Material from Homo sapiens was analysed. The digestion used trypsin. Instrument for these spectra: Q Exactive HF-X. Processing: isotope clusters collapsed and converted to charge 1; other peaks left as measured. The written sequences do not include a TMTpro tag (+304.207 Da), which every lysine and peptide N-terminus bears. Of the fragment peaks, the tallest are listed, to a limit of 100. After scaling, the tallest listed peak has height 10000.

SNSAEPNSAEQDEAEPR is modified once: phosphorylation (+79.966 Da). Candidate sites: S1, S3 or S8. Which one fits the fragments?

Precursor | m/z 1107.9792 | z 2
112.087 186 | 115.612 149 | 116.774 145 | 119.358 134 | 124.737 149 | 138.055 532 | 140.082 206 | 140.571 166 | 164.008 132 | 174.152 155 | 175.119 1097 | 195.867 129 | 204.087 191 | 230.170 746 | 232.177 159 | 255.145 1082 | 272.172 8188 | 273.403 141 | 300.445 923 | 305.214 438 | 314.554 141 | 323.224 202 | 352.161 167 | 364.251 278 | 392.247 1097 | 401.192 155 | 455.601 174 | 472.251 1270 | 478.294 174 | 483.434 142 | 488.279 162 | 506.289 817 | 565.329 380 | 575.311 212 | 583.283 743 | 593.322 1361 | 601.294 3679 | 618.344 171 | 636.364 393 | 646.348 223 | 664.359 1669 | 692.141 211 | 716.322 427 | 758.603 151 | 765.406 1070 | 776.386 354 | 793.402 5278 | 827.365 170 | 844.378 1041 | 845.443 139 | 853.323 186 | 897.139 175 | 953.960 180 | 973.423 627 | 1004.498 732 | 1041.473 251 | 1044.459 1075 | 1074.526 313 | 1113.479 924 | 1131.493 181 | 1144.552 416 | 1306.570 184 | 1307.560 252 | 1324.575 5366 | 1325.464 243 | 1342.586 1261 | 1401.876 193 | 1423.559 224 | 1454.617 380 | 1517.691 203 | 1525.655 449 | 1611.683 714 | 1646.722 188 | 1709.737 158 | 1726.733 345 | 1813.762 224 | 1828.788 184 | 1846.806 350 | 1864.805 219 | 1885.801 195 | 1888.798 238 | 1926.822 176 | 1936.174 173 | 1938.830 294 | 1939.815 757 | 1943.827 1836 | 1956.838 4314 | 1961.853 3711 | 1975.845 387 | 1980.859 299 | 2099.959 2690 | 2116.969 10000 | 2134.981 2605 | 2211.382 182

Agreement with b_3 at 593.322, b_4 at 664.359 and b_5 at 793.402 is found for S8 but not for S3. Take b_3 at 593.322, b_4 at 664.359 and b_5 at 793.402: this evidence fits S8 and not S1. SNSAEPNS(+79.97)AEQDEAEPR, modified at S8.

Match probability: 0.99
Ion assignments: y_1 +R at 175.119; y_2 +P at 272.172; y_4 +AE at 472.251; y_5 +E at 601.294; y_6 +D at 716.322; y_7 +Q at 844.378; y_8 +E at 973.423; y_9 +A at 1044.459; b_1 +S at 392.247; b_2 +N at 506.289; b_3 +S at 593.322; b_4 +A at 664.359; b_5 +E at 793.402; b_7 +PN at 1004.498; y_2-NH3 at 255.145; y_5-H2O at 583.283; y_10-H3PO4 at 1113.479; y_12-H3PO4 at 1324.575; y_15-H3PO4 at 1611.683; b_2-H2O at 488.279; b_3-H2O at 575.311; b_4-H2O at 646.348; b_9-H3PO4 at 1144.552; a_1 at 364.251; a_2 at 478.294; a_3 at 565.329; a_4 at 636.364; a_5 at 765.406; Imm-R-NH3 at 112.087; whole tag at 305.214